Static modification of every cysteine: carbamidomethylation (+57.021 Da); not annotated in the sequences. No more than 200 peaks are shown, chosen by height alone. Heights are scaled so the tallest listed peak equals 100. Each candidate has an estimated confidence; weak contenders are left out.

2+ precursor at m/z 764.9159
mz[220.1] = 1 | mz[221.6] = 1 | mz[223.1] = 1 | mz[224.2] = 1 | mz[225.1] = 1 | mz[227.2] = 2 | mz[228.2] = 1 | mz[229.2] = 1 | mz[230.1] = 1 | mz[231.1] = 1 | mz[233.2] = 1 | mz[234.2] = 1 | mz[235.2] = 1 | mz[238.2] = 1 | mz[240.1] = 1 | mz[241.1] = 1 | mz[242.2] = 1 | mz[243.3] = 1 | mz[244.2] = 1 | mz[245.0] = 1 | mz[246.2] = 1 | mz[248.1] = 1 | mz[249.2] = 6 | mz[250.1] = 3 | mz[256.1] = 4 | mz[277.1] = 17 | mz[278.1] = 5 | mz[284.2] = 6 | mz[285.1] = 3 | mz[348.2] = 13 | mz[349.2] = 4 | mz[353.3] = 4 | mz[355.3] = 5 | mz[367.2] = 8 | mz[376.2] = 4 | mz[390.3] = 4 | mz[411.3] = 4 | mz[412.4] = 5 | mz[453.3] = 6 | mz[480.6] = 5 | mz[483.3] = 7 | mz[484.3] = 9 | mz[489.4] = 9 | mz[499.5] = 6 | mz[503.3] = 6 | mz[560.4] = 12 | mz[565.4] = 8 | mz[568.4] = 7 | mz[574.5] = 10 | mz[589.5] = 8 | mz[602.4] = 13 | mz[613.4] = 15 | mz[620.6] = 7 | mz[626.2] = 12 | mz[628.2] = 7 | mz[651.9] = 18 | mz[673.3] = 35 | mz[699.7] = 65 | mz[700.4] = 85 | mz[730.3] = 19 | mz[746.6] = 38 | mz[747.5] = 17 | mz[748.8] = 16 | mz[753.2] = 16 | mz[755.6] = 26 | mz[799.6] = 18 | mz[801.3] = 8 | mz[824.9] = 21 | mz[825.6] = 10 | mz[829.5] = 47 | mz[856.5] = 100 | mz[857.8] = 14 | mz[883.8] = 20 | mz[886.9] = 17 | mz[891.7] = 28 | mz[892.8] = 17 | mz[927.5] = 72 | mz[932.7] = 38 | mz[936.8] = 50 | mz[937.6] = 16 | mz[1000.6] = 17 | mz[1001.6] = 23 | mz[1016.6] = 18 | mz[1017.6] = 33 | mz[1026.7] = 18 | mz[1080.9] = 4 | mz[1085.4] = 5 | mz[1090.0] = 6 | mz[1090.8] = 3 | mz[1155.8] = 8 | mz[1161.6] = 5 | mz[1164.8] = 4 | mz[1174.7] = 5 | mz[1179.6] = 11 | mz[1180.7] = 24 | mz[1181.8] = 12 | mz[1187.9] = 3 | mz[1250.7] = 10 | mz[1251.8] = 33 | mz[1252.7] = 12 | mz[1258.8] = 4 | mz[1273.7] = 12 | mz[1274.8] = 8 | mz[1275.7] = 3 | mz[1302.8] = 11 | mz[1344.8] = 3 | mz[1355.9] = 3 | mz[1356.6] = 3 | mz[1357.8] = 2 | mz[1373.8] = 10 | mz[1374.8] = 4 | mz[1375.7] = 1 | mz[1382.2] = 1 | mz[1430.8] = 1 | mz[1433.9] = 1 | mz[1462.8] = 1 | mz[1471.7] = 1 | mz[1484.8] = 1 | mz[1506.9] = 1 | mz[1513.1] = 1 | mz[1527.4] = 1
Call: ILFEVAGVSEEVAR[+10.0083]
Confidence: 99%
Formula: C62[13C]6H111N13[15N]4O22 | Theoretical neutral mass: 1527.8172 Da | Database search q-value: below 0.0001 | Measured neutral mass: 1527.817 Da
Fragment assignments:
b2+ 227.2
y2+ 256.1
y3+ 355.3
y4+ 484.3
b4+ 503.3
a5+ 574.5
b5+ 602.4
y5+ 613.4
y12++ 651.9
b6+ 673.3
y6+ 700.4
b7+ 730.3
y7+ 799.6
b8+ 829.5
y8+ 856.5
y9+ 927.5
y10+ 1026.7
y11+ 1155.8
b11+ 1174.7
b12+ 1273.7
b12+ isotope 1274.8
y12+ 1302.8
b13+ 1344.8

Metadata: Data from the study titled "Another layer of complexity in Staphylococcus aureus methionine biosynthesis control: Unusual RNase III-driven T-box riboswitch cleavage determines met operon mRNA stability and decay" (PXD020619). Species of origin: Staphylococcus aureus subsp. aureus str. Newman. Conditions of this sample: strain: Newman; material: cells; medium: chemically defined medium without methionine; treatment: methionine addition after methionine deprivation; dose: 10 mM methionine. Protease for the digest: trypsin. Fragments were measured at unit resolution, so match them within 0.5 m/z.